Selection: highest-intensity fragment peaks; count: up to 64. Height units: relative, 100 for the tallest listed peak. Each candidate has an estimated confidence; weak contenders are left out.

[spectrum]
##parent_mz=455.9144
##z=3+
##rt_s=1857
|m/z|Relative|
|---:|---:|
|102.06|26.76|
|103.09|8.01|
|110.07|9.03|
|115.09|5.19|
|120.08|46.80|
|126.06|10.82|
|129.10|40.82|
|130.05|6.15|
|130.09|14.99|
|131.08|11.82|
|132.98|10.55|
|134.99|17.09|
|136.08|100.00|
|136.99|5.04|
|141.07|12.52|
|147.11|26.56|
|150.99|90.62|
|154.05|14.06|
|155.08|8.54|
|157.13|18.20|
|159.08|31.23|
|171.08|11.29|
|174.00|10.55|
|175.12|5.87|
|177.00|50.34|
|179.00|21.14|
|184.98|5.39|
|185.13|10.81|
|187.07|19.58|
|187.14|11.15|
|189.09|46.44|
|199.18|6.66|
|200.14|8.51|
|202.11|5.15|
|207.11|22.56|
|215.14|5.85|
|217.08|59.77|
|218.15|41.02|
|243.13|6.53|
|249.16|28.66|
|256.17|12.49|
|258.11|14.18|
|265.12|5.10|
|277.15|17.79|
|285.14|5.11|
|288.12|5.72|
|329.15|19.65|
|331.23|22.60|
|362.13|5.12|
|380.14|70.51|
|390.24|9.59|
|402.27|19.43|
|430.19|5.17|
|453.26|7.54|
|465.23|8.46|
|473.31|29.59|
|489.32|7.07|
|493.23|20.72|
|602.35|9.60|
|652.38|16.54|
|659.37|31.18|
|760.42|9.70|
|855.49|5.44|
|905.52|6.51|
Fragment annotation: y1 +K = 147.11, y2 +A = 218.15, y3 +I = 331.23, y4 +A = 402.27, y5 +A = 473.31, y6 +E = 602.35, y7 +G = 659.37, y8 +T = 760.42, b2 +SE = 217.08, b3 +Y = 380.14, b4 +L = 493.23, y1-H2O = 129.10, y1-NH3 = 130.09, y2-H2O = 200.14, y9-H2O = 855.49, b3-H2O = 362.13, a2 = 189.09, a4 = 465.23, TG-CO internal = 131.08, TG-H2O internal = 141.07, AI-CO internal = 157.13, TG internal = 159.08, AI internal = 185.13, GE internal = 187.07, LT-CO internal = 187.14, LT internal = 215.14, YL-CO internal = 249.16, AAI internal = 256.17, GEA internal = 258.11, YL internal = 277.15, TGE internal = 288.12, GEAA internal = 329.15, immonium E = 102.06, immonium Y = 136.08
Rank 1: SEYLLTGEAAIAK
Probability correct: 99%
Molecular formula: C61H100N14O21; Monoisotopic mass: 1364.7187 Da; Error: +1.9 ppm; Explained intensity: 65%; Bonds covered: 11 of 12; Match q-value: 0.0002; Observed mass: 1364.721 Da; Order not fixed by the main ion series: S1-E2

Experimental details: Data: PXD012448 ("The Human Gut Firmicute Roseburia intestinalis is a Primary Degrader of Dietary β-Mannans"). Organism: Roseburia intestinalis L1-82. Experimental condition: strain: L1-82; genome: PRJNA30005; medium: YCFA with 0.5% acetylated galactoglucomannan; time: mid-exponential phase. Proteins were subjected to digestion with trypsin. Precursors were fragmented using HCD; instrument: Q Exactive.